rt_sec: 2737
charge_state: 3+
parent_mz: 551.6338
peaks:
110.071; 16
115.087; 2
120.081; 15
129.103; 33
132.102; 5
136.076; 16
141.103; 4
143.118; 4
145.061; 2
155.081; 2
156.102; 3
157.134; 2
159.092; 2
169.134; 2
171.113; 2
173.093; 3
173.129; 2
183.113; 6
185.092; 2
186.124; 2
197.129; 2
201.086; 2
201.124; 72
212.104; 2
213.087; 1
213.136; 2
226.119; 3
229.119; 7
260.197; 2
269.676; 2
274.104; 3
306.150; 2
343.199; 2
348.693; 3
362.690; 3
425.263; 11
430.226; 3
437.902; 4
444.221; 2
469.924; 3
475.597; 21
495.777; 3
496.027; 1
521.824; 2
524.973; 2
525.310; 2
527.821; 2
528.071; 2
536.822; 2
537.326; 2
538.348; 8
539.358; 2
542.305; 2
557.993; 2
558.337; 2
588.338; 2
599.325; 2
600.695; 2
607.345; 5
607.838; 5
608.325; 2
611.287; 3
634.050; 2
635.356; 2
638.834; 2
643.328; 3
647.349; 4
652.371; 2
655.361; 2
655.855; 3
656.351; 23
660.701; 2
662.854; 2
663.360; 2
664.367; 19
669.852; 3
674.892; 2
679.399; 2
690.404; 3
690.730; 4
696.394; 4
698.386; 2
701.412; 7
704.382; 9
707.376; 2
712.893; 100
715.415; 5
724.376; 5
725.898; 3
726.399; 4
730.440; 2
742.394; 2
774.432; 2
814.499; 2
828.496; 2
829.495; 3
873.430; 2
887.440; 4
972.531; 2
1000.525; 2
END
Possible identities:
1. DLPNNRELYIHRI	firm, 99%
Mods: none
Formula: C73H117N23O21
Theoretical neutral mass: 1651.8794 Da
Cleavages seen: 8 of 12
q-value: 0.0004
Protein match: Eukaryotic initiation factor 4A-III (EIF4A3, P38919)
Residues: 353-365
Observed mass: 1651.880 Da
Residues whose order the peaks leave open: D1-L2, N5-E7, H11-R12
Peaks accounted for: 712.893 = y(11)++ | 201.124 = a(2)+ | 475.597 = y(11)+++ | 664.367 = y(10)++ | 110.071 = imm. H | 136.076 = imm. Y | 425.263 = y(3)+ | 704.382 = y(11)-NH3++ | 538.348 = y(4)+ | 701.412 = y(5)+ | 229.119 = b(2)+ | 607.345 = y(9)++ | 132.102 = y(1)+ | 724.376 = int(PNNREL) | 611.287 = int(PNNRE) | 655.855 = y(10)-NH3++ | 212.104 = int(PN) | 814.499 = y(6)+ | 269.676 = y(4)++ | 213.136 = y(3)++ | 655.361 = y(10)-H2O++

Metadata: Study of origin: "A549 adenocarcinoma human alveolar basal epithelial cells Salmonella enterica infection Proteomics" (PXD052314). Species in the dataset: Escherichia coli and Homo sapiens. Conditions of this sample: strain: A549; material: cells. Enzyme field: none; sample not digested. Fragmentation: HCD; instrument: Orbitrap Exploris 480.